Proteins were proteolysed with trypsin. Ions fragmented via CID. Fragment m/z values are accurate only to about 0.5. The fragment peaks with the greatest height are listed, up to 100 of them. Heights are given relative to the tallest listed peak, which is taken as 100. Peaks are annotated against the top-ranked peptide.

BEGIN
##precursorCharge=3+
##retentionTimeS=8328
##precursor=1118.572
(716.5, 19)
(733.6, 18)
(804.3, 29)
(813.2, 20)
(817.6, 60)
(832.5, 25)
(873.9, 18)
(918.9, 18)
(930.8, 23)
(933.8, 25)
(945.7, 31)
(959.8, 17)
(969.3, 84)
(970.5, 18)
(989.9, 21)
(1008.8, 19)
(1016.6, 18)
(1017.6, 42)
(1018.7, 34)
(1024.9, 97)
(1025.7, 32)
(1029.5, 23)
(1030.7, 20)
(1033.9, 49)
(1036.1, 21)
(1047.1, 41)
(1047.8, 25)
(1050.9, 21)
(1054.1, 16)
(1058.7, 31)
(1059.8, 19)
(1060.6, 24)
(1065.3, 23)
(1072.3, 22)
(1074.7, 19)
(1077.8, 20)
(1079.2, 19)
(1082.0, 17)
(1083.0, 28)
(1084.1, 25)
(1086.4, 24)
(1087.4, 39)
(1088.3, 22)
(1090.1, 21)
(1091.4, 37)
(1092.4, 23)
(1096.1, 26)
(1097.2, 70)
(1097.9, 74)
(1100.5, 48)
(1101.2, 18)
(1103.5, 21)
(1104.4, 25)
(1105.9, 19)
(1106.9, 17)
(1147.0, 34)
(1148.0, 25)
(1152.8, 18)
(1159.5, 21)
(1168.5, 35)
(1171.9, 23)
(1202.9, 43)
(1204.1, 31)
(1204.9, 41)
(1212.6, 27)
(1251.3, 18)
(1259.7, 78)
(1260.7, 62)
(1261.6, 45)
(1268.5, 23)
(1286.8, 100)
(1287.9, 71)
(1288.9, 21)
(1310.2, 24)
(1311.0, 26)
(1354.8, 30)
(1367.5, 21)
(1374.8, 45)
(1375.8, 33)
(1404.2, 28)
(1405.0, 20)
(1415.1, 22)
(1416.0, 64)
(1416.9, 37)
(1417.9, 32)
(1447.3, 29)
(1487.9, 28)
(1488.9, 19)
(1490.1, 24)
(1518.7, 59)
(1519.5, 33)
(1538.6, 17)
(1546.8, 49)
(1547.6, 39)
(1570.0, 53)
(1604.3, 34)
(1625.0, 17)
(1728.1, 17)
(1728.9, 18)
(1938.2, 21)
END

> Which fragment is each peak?
y7 (716.5), y8 +T (817.6), y10 +SI (1017.6), y12 +LE (1259.7), y13 +D (1374.8), y14 +L (1487.9), y15 +H (1625.0), y15++ (813.2), y18++ +PTN (969.3), y19++ +E (1033.9), y20++ +D (1091.4), y22++ +LL (1204.1), y24++ +VL (1310.2), y25++ +N (1367.5), y28++ +SSA (1490.1), b10 (1060.6), b22++ (1212.6), b30++ (1604.3), y10 M+1 (1018.7), y13 M+1 (1375.8), y14 M+1 (1488.9)

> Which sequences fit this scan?
MMLSSANVLLLDEPTNHLDLESITAVNDGLK
Confidence: almost certain

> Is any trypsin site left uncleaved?
Missed sites: 0.

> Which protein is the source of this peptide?
ABC transporter ATP-binding protein (NWMN_1303, A0A0H3KCP0), residues 454 to 484.

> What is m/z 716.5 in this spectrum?
The ion at m/z 716.5 is y7, corresponding to the last 7 residues (AVNDGLK), charge 1+.